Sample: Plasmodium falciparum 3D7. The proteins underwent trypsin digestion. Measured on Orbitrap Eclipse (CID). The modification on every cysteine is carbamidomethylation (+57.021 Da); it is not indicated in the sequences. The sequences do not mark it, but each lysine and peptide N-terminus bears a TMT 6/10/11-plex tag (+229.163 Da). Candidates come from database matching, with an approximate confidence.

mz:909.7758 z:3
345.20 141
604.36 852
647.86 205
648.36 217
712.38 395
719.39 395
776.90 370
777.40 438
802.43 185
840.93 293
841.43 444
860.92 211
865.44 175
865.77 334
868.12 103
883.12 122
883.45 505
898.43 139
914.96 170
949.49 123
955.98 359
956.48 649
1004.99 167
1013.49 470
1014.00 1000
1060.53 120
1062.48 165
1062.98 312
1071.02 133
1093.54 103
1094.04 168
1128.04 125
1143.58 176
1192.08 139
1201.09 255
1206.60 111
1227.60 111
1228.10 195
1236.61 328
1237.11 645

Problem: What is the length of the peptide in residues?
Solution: Peptide length = 16 residues.

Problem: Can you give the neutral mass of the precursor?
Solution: With 1.00728 as the proton mass, (m/z − 1.00728) × 3 = 2726.306 Da.

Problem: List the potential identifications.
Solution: DVSYNKEEEQFT(ph)DNNK
Estimated confidence: 99%

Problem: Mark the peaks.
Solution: 345.20 b1; 604.36 y3; 647.86 b7²⁺; 648.36 b7²⁺ iso1; 712.38 b8²⁺; 719.39 y4; 776.90 b9²⁺; 777.40 b9²⁺ iso1; 802.43 y5-H3PO4; 840.93 b10²⁺; 841.43 b10²⁺ iso1; 949.49 y6-H3PO4; 955.98 b12-H3PO4²⁺; 956.48 b12-H3PO4²⁺ iso1; 1013.49 b13-H3PO4²⁺; 1014.00 b13-H3PO4²⁺ iso1; 1062.48 b13²⁺; 1062.98 b13²⁺ iso1; 1093.54 y14-H3PO4²⁺; 1094.04 y14-H3PO4²⁺ iso1; 1206.60 y8-H3PO4